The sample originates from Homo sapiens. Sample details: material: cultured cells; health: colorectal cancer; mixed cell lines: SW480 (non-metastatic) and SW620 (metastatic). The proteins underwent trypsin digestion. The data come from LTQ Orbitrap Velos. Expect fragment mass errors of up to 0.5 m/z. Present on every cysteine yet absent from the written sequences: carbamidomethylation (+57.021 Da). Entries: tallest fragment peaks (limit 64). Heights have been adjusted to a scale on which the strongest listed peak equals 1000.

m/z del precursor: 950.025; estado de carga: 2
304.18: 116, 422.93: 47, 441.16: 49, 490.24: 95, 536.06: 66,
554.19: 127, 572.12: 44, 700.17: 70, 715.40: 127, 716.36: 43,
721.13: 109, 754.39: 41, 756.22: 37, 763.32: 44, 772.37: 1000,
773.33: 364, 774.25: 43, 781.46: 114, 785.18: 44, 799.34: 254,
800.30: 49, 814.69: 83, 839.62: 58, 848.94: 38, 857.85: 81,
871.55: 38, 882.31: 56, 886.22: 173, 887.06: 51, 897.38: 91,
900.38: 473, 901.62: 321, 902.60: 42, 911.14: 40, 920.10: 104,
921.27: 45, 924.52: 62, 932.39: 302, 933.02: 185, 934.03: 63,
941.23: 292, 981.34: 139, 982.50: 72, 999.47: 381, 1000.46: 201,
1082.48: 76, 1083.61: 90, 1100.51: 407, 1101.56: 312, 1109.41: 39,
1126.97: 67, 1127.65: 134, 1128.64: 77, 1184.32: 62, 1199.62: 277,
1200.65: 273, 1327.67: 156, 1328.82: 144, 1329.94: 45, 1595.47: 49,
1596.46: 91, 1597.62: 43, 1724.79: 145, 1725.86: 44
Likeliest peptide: GAGSGELKVTVKGPKGEER, firm
Modified residues: none
Calculated monoisotopic mass: 1898.0221 Da
Matched intensity: 70%
Cleavages seen: 12 of 18
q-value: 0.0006
Source protein: Filamin-A (FLNA, P21333)
Residues: 509-527
Measured neutral mass: 1898.035 Da
Order not fixed by the main ion series: G1-A2, S4-E6, V11-K12, P14-K15, G16-E17
Peaks accounted for: 304.18: y2+, 441.16: b6-H2O+, 490.24: y4+, 554.19: b7-H2O+, 572.12: b7+, 700.17: b8+, 715.40: y6+, 716.36: y6+ isotope, 721.13: y13++, 754.39: y7-H2O+, 772.37: y7+, 773.33: y7+ isotope, 781.46: b9-H2O+, 799.34: b9+, 800.30: b9+ isotope, 857.85: y16++, 886.22: y17++, 900.38: y8+ or b10+, 941.23: precursor-H2O++, 981.34: b11-H2O+ or y9-H2O+, 999.47: y9+, 1000.46: y9+ isotope, 1082.48: y10-H2O+, 1100.51: y10+, 1101.56: y10+ isotope, 1109.41: b12-H2O+, 1127.65: b12+, 1128.64: b12+ isotope, 1199.62: y11+, 1327.67: y12+, 1328.82: y12+ isotope, 1724.79: b18+, 1725.86: b18+ isotope